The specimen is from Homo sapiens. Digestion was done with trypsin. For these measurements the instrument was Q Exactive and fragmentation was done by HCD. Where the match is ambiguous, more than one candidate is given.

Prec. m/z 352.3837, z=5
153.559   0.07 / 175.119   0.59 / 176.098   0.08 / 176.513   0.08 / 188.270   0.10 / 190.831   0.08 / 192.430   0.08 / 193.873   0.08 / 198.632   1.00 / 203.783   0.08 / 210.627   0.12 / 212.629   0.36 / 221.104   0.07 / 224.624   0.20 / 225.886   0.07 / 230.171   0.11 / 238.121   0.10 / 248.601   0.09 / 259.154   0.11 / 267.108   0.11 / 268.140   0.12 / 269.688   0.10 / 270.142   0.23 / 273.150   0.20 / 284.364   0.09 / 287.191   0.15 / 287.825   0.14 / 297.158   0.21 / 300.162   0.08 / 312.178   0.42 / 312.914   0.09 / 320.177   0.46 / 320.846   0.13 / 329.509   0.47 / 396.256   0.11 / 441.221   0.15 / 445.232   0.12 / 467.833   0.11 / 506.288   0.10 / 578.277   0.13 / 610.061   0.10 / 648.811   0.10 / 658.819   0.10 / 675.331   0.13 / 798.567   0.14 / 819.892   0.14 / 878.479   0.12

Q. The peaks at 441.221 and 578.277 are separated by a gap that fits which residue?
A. They sit 137.056 apart, and that matches histidine (H) (residue mass 137.059).

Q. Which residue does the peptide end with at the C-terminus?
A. It is arginine (R).

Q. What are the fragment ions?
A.
* 175.119 = y1+ +R
* 312.178 = y2+ +H
* 441.221 = y3+ +E
* 578.277 = y4+ +H
* 675.331 = y5+ +P
* 287.191 = b1+ +[TMT6plex]-G
* 212.629 = b2++ +H
* 270.142 = b3++ +D
* 445.232 = b6++ +HRG
* 297.158 = b6+++
* 329.509 = b7+++ +P
* 658.819 = y11-H2O++
* 396.256 = a2+
* 230.171 = tag ion

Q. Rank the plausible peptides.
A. [TMT6plex]-GHDHRGPPPHEHR, 99%

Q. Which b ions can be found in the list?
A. b1, b2, b3, b6 and b7.

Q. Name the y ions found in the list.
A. y1, y2, y3, y4 and y5.